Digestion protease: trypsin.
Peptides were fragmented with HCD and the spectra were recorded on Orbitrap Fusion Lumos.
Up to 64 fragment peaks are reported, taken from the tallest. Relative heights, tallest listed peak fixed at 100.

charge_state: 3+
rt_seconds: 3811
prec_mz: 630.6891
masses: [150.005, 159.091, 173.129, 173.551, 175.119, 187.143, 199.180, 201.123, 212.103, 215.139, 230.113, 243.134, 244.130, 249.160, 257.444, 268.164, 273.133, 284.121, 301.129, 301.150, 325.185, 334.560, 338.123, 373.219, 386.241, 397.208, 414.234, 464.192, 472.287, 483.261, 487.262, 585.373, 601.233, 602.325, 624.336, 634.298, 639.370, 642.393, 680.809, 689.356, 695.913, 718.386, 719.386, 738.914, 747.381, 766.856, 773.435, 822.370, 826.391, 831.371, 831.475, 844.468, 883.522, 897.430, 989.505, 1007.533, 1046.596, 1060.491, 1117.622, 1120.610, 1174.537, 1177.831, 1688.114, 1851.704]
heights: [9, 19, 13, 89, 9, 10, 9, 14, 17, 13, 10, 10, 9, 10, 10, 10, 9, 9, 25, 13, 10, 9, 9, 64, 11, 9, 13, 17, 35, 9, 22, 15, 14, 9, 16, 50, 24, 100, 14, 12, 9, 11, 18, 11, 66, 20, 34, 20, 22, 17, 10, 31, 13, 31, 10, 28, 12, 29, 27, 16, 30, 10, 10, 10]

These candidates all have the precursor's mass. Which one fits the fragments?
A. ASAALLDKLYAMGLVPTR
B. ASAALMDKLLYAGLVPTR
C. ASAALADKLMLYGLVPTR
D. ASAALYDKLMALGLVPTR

The answer is A. Looking at matched b and y ions, we get 16 for A, 9 for B, 9 for C and 9 for D.

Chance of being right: 0.99
Matched peaks: [(175.119, "y1"), (212.103, "b3-H2O"), (230.113, "b3"), (301.150, "b4"), (373.219, "y3"), (386.241, "a5"), (414.234, "b5"), (472.287, "y4"), (585.373, "y5"), (624.336, "b7-H2O"), (642.393, "y6"), (738.914, "y13^2"), (773.435, "y7"), (844.468, "y8"), (883.522, "b9"), (1007.533, "y9"), (1046.596, "b10"), (1117.622, "b11"), (1120.610, "y10")]